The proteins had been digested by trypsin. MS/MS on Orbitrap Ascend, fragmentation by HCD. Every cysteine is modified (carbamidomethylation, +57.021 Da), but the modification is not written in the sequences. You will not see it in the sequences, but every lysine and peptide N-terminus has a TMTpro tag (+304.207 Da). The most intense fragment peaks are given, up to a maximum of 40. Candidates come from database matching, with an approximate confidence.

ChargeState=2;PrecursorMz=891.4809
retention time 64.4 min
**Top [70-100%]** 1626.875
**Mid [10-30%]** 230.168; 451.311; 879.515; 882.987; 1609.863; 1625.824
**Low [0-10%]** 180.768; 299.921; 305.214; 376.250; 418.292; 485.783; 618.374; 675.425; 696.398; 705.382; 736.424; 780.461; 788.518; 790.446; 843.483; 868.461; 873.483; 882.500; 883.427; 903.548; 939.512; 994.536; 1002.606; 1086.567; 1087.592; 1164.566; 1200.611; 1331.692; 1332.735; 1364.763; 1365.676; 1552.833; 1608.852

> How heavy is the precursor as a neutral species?
Multiplying (m/z − 1.00728) by 2 gives a neutral mass of 1780.947 Da.

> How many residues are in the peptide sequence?
A total of 10 residues.

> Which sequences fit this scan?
{"ALESYAFNMK": "99%"}

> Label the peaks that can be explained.
305.214: intact tag; 376.250: b1+; 451.311: y1+; 618.374: b3+; 696.398: y3+; 868.461: b5+; 882.987: p-NH3++; 939.512: b6+; 1086.567: b7+; 1200.611: b8+

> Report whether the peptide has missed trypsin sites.
There are none.

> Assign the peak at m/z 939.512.
What appears at m/z 939.512 is b6+, namely the first 6 residues (ALESYA), charge 1+.

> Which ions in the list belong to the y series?
y1 and y3.

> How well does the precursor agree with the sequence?
Calculated m/z: 891.4912; error: -11.6 ppm.